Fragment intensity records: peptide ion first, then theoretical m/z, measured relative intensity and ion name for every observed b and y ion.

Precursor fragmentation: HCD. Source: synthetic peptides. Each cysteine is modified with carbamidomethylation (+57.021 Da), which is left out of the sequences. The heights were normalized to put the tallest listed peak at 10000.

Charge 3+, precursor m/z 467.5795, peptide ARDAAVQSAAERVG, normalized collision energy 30
175.108 273 (y2)
243.127 260 (b5 2+)
266.148 271 (y5 2+)
292.661 750 (b6 2+)
301.666 267 (y6 2+)
331.209 974 (y3)
343.172 162 (b3)
345.182 78 (y7 2+)
356.690 404 (b7 2+)
400.206 1741 (b8 2+)
409.212 124 (y8 2+)
414.210 679 (b4)
460.251 2935 (y4)
471.244 85 (b10 2+)
485.247 10000 (b5)
531.289 6772 (y5)
584.315 7461 (b6)
602.326 3452 (y6)
613.815 215 (b12 2+)
663.350 70 (b13 2+)
689.358 7500 (y7)
712.374 1370 (b7)
799.406 806 (b8)
817.416 971 (y8)
870.443 95 (b9)

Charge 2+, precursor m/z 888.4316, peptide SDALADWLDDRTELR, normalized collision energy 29
175.119 1152 (y1)
203.066 158 (b2)
274.103 1185 (b3)
288.203 3157 (y2)
387.187 573 (b4)
417.246 103 (y3)
452.728 139 (y7 2+)
458.225 322 (b5)
509.270 73 (y8 2+)
518.293 346 (y4)
573.251 480 (b6)
602.309 10000 (y9 2+)
659.823 328 (y10 2+)
674.394 1504 (y5)
695.341 209 (y11 2+)
751.884 150 (y12 2+)
759.331 411 (b7)
787.402 7490 (y13 2+)
789.421 1232 (y6)
801.376 51 (b14 2+)
844.916 56 (y14 2+)
872.415 249 (b8)
904.448 182 (y7)
987.442 209 (b9)
1017.532 77 (y8)
1102.469 197 (b10)
1203.612 90 (y9)
1258.570 154 (b11)
1359.618 56 (b12)
1389.676 65 (y11)
1488.660 1058 (b13)
1601.744 320 (b14)

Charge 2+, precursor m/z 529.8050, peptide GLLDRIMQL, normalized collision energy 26
132.102 2864 (y1)
171.113 3325 (b2)
260.160 2568 (y2)
284.197 999 (b3)
334.708 141 (b6 2+)
391.201 1003 (y3)
400.228 521 (b7 2+)
444.752 1169 (y7 2+)
464.258 2416 (b8 2+)
501.294 229 (y8 2+)
555.325 1533 (b5)
660.386 645 (y5)
668.409 3635 (b6)
775.413 4812 (y6)
799.449 10000 (b7)
888.497 8267 (y7)
927.508 4590 (b8)

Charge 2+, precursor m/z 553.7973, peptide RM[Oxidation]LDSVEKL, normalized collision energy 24
132.102 317 (y1)
260.197 3589 (y2)
304.144 82 (b2)
345.687 172 (y6 2+)
359.681 83 (b6 2+)
389.239 1071 (y3)
417.228 118 (b3)
424.203 179 (b7 2+)
488.250 1115 (b8 2+)
532.255 2183 (b4)
575.340 1726 (y5)
619.287 582 (b5)
690.367 413 (y6)
718.355 3901 (b6)
847.398 10000 (b7)
975.493 473 (b8)

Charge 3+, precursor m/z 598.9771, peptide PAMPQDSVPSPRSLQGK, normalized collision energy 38
147.113 1082 (y1)
169.097 8545 (b2)
204.134 909 (y2)
300.138 824 (b3)
332.193 122 (y3)
393.235 121 (y7 2+)
485.277 1207 (y9 2+)
525.249 111 (b5)
532.309 116 (y5)
635.841 315 (y12 2+)
640.276 266 (b6)
699.870 161 (y13 2+)
748.397 748 (y14 2+)
785.463 913 (y7)
872.495 620 (y8)
969.548 10000 (y9)
1068.616 557 (y10)
1155.648 756 (y11)
1270.675 1270 (y12)
1398.734 157 (y13)
1495.786 97 (y14)

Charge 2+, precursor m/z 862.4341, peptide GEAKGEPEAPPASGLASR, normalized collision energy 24
175.119 145 (y1)
187.071 244 (b2)
258.108 390 (b3)
262.151 173 (y2)
333.188 196 (y3)
386.203 992 (b4)
443.225 622 (b5)
503.294 228 (y5)
572.267 7427 (b6)
576.804 153 (y12 2+)
590.326 206 (y6)
661.363 151 (y7)
669.320 166 (b7)
733.884 1611 (y15 2+)
758.416 310 (y8)
769.402 3191 (y16 2+)
798.363 779 (b8)
855.468 6138 (y9)
869.400 3279 (b9)
926.505 1214 (y10)
966.453 167 (b10)
1055.548 262 (y11)
1134.543 264 (b12)
1152.601 10000 (y12)
1221.575 131 (b13)
1281.643 722 (y13)
1338.665 2646 (y14)
1462.717 130 (b16)

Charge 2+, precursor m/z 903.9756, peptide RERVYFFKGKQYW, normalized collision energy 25
286.151 1975 (b2)
563.811 784 (b8 2+)
624.314 551 (y4)
656.370 4543 (b10 2+)
681.336 1851 (y5)
720.399 5542 (b11 2+)
801.931 10000 (b12 2+)
809.430 813 (y6)
956.499 906 (y7)
998.521 913 (b7)
1126.616 1256 (b8)
1521.800 739 (y11)

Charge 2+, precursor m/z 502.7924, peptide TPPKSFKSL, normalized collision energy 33
132.102 752 (y1)
199.108 3049 (b2)
219.134 2395 (y2)
296.160 243 (b3)
347.229 715 (y3)
355.216 193 (y6 2+)
393.729 219 (b7 2+)
403.742 2102 (y7 2+)
424.255 249 (b4)
437.245 633 (b8 2+)
452.269 6821 (y8 2+)
494.297 929 (y4)
511.287 240 (b5)
581.329 1422 (y5)
658.356 447 (b6)
709.424 1196 (y6)
786.451 687 (b7)
806.477 10000 (y7)
873.483 97 (b8)
903.530 527 (y8)